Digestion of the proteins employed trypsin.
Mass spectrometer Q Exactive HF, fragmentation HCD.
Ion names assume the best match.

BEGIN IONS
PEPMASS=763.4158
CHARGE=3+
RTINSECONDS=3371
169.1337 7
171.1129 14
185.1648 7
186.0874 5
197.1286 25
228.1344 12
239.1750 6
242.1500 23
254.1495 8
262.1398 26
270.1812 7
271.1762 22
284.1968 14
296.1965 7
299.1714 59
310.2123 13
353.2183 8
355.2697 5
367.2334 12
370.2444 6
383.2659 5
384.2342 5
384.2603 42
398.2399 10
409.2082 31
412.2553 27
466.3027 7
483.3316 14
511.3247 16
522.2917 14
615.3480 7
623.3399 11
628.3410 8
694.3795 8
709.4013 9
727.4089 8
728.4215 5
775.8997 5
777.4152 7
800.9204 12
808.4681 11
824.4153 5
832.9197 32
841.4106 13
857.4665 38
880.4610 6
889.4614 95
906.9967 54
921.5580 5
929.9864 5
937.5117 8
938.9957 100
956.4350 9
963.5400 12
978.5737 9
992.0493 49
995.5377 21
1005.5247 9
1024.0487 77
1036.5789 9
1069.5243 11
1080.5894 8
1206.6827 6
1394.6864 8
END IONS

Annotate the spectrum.
262.1398 is y2 | 409.2082 is y3 | 522.2917 is y4 | 623.3399 is y5 | 694.3795 is y6 | 841.4106 is y7 | 956.4350 is y8 | 1069.5243 is y9 | 1394.6864 is y12 | 775.8997 is y13++ | 832.9197 is y14++ | 889.4614 is y15++ | 938.9957 is y16++ | 995.5377 is y17++ | 1024.0487 is y18++ | 1080.5894 is y19++ | 242.1500 is b3 | 299.1714 is b4 | 412.2553 is b5 | 511.3247 is b6 | 777.4152 is y7-CH4SO | 1005.5247 is y9-CH4SO | 800.9204 is y14-CH4SO++ | 857.4665 is y15-CH4SO++ | 880.4610 is y15-H2O++ | 906.9967 is y16-CH4SO++ | 929.9864 is y16-H2O++ | 963.5400 is y17-CH4SO++ | 992.0493 is y18-CH4SO++ | 271.1762 is a4 | 384.2603 is a5 | 483.3316 is a6 | 171.1129 is int(LG) | 228.1344 is int(IN) | 270.1812 is int(GLV) | 284.1968 is int(LGL) | 383.2659 is int(LGLV) | 384.2342 is int(INR)

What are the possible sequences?
GALGLVINRPIDIDM(ox)ATLFDK [very high]

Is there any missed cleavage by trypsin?
None present.

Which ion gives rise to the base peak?
m/z 938.9957 represents y16++, namely the last 16 residues (VINRPIDIDMATLFDK), charge 2+.

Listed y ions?
y2, y3, y4, y5, y6, y7, y8, y9, y12, y13, y14, y15, y16, y17, y18 and y19.